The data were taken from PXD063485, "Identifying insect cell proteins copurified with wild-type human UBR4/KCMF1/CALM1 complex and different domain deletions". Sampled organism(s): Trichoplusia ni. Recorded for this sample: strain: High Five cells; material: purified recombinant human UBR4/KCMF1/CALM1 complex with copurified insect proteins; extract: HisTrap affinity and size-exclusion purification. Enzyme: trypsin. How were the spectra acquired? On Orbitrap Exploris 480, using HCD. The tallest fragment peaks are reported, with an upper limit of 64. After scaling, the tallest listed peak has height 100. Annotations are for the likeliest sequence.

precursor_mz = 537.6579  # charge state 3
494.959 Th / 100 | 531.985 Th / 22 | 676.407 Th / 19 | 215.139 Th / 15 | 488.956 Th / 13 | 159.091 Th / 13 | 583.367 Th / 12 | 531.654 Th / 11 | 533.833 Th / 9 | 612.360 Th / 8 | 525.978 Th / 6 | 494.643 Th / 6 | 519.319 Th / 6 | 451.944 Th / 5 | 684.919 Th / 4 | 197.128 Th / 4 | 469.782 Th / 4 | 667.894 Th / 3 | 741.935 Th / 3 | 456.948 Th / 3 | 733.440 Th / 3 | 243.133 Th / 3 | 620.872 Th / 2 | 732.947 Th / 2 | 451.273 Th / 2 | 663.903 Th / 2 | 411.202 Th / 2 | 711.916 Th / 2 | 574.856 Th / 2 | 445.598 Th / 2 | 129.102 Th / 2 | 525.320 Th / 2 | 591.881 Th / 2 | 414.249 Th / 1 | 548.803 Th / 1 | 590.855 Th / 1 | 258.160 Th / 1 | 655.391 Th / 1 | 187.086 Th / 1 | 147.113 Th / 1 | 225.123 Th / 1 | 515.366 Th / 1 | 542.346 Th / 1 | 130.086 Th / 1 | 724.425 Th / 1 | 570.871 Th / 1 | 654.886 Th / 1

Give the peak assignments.
y1 +K: 147.113
y4 +VLR: 515.366
y8²⁺: 542.346
y9²⁺ +V: 591.881
y10²⁺ +W: 684.919
y10³⁺: 456.948
y11³⁺ +L: 494.643
b2 +EL: 243.133
b8²⁺: 548.803
b10²⁺ +VL: 654.886
y1-H2O: 129.102
y1-NH3: 130.086
y8-NH3²⁺: 533.833
y9-NH3²⁺: 583.367
y10-NH3²⁺: 676.407
y11-NH3²⁺: 732.947
b2-H2O: 225.123
b3-H2O: 411.202
a2: 215.139
precursor-H2O³⁺: 531.654
precursor-NH3³⁺: 531.985
imm(W): 159.091
b10²⁺ M+1: 655.391

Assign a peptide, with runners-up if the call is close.
ELWVQRQRVLRK
Posterior probability: 0.99